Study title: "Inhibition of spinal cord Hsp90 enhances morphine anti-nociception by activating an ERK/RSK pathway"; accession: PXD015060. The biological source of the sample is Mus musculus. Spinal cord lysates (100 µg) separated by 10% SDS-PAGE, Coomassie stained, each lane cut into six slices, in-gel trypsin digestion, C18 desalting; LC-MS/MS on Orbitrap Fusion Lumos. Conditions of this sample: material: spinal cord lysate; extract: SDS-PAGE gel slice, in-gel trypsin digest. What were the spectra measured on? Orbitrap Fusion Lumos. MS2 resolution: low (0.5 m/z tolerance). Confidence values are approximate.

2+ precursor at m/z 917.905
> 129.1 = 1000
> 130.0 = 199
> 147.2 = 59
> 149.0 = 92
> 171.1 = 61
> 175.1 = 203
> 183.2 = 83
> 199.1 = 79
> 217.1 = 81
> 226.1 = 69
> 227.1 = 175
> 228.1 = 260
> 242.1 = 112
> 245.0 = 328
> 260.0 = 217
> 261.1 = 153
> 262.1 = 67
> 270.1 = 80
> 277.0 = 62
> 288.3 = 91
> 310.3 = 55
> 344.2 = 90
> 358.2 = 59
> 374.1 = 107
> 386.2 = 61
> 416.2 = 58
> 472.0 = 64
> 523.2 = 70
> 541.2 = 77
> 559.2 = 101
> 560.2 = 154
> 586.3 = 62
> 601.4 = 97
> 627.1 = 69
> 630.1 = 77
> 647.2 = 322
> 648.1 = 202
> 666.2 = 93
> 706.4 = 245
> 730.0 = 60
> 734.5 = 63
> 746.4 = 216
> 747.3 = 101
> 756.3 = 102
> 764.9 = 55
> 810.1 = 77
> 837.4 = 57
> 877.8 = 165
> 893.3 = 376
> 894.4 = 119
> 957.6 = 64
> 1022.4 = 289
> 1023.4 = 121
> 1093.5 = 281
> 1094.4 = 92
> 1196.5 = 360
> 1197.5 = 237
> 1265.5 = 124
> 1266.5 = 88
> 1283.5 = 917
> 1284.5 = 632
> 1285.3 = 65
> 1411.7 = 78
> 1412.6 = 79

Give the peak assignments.
175.1 (y1); 217.1 (a2); 227.1 (b2-H2O); 245.0 (b2); 270.1 (y2-H2O); 288.3 (y2); 344.2 (b3); 416.2 (y3); 472.0 (b4); 541.2 (b5-H3PO4); 560.2 (y5); 630.1 (y6-NH3); 647.2 (y6); 746.4 (y7); 747.3 (y7 isotope); 893.3 (y8); 894.4 (y8 isotope); 1022.4 (y9); 1023.4 (y9 isotope); 1093.5 (y10); 1094.4 (y10 isotope); 1196.5 (y11); 1197.5 (y11 isotope); 1265.5 (y12-H3PO4); 1266.5 (y12-H3PO4 isotope)

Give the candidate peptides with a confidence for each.
EDVKS(ph)CAEFVSGSQLR
Assignment confidence: 0.99
Other contenders: none

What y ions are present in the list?
y1, y2, y3, y5, y6, y7, y8, y9, y10 and y11.

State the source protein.
ATP synthase peripheral stalk subunit d, mitochondrial (Atp5pd, Q9DCX2), residues 96 to 111.

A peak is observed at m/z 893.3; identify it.
You are looking at y8 at m/z 893.3, which corresponds to the last 8 residues (FVSGSQLR), charge 1+.

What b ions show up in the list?
b2, b3 and b4.